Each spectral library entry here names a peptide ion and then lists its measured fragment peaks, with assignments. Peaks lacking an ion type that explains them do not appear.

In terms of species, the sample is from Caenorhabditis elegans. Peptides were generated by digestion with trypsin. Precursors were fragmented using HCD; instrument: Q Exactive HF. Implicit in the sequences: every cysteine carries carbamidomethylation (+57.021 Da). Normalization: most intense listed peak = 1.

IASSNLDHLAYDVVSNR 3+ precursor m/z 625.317
923.4592:1.00 "y8+",
136.0758:0.86 "imm(Y)",
845.4091:0.82 "y15++",
157.1334:0.78 "a2+",
852.4182:0.55 "y7+",
185.1283:0.50 "b2+",
175.1186:0.48 "y1+",
574.3303:0.44 "y5+",
880.9264:0.40 "y16++",
475.2636:0.35 "y4+",
1036.5402:0.31 "y9+",
376.1926:0.16 "y3+",
872.4242:0.16 "y16-NH3++",
689.3604:0.16 "y6+",
838.4015:0.14 "b8+",
701.3560:0.12 "b7+",
235.1091:0.12 "internal AY",
871.9276:0.12 "y16-H2O++"
Posterior probability: 0.99

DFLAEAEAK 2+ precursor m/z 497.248
235.1078:1.00 "a2+",
86.0966:1.00 "imm(L/I)",
147.1128:0.40 "y1+",
129.1023:0.40 "y1-H2O+",
84.0808:0.36 "imm(K-NH3)",
618.3066:0.34 "y6+",
263.1029:0.34 "b2+",
130.0864:0.32 "y1-NH3+",
120.0810:0.30 "imm(F)",
731.3948:0.27 "y7+",
102.0550:0.21 "imm(E)",
218.1510:0.16 "y2+",
418.2303:0.13 "y4+",
201.0870:0.11 "internal AE",
547.2733:0.09 "y5+",
84.0446:0.08 "imm(E-H2O)",
272.1241:0.08 "internal AEA",
157.1336:0.04 "internal LA-CO",
185.1294:0.03 "internal LA",
329.1834:0.03 "y3-H2O+",
330.1314:0.03 "internal EAE",
401.1674:0.03 "internal AEAE"
Posterior probability: 0.99

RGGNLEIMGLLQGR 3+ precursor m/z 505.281
627.3219:1.00 "b6+",
643.3875:0.78 "y6+",
175.1189:0.63 "y1+",
740.4055:0.40 "b7+",
774.4259:0.37 "y7+",
498.2768:0.32 "b5+",
473.2822:0.31 "y4+",
887.5093:0.14 "y8+",
599.3232:0.14 "a6+",
470.2837:0.13 "a5+",
928.4706:0.13 "b9+",
385.1936:0.11 "b4+",
712.4083:0.11 "a7+",
360.1976:0.11 "y3+",
232.1402:0.10 "y2+",
586.3698:0.10 "y5+",
158.0920:0.09 "y1-NH3+",
112.0872:0.08 "imm(R-NH3)"
Posterior probability: 0.99

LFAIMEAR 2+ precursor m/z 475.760
86.0965:1.00 "imm(L/I)",
120.0809:0.43 "imm(F)",
690.3598:0.40 "y6+",
233.1647:0.30 "a2+",
261.1589:0.19 "b2+",
246.1554:0.16 "y2+",
506.2395:0.15 "y4+",
619.3212:0.15 "y5+",
175.1200:0.07 "y1+",
84.0443:0.04 "imm(E-H2O)"
Posterior probability: 0.99